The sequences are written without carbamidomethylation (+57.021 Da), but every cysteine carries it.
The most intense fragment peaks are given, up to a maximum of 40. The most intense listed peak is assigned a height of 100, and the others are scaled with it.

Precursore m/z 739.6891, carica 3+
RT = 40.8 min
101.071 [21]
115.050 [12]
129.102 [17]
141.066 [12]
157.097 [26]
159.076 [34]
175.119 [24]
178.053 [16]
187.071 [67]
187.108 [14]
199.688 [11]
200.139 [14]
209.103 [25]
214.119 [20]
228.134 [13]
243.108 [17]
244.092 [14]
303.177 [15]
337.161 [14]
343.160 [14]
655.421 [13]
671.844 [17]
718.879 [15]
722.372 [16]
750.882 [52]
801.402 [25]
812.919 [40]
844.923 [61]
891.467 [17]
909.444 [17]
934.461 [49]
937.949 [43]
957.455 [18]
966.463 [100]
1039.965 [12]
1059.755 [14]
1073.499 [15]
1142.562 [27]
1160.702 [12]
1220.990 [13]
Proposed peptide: ADVGGESTGTSINHSQM(+15.99)LLQR (near certain, 99%)
Modifications: oxidation on M17
Elemental formula: C89H149N29O35S
Calculated monoisotopic mass: 2216.0492 Da
Mass error: -1.7 ppm
Bond coverage: 14 of 20
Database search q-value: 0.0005
Neutral mass: 2216.045 Da
Stretches of unproven order: S11-I12, N13-H14, S15-L19
Assigned peaks:
y18++: 966.463
b2: 187.071
y15++: 844.923
y13++: 750.882
y18-CH4SO++: 934.461
y17++: 937.949
y15-CH4SO++: 812.919
a2: 159.076
y9: 1142.562
int VG: 157.097
y14++: 801.402
y1: 175.119
immonium Q: 101.071
int VGG: 214.119
y18-H2O++: 957.455
y16++: 909.444
int VG-CO: 129.102
y7: 891.467
y11++: 671.844
y12++: 722.372
y2: 303.177
y20++: 1073.499
y13-CH4SO++: 718.879
int IN-CO: 200.139
b4: 343.160
int GGE: 244.092
int IN: 228.134
int GG: 115.050

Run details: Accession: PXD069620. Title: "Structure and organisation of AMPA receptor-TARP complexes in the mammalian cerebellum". Origin (species): Sus scrofa domesticus. Synaptosomes were solubilised in digitonin or LMNG, with optional anti-GluA2 pre-depletion, then GluA4 complexes were purified by nanobody. Eluates were reduced, alkylated and trypsin-digested, then desalted on stage tips. Nano-LC C18 Q Exactive Plus DDA top15; MaxQuant LFQ/iBAQ. Sample conditions: material: cerebellar synaptosome AMPA receptor complexes; treatment: GluA4 nanobody (Nb74) pull-down. Proteins were subjected to digestion with trypsin. Spectra were acquired by HCD fragmentation; the instrument was Q Exactive Plus.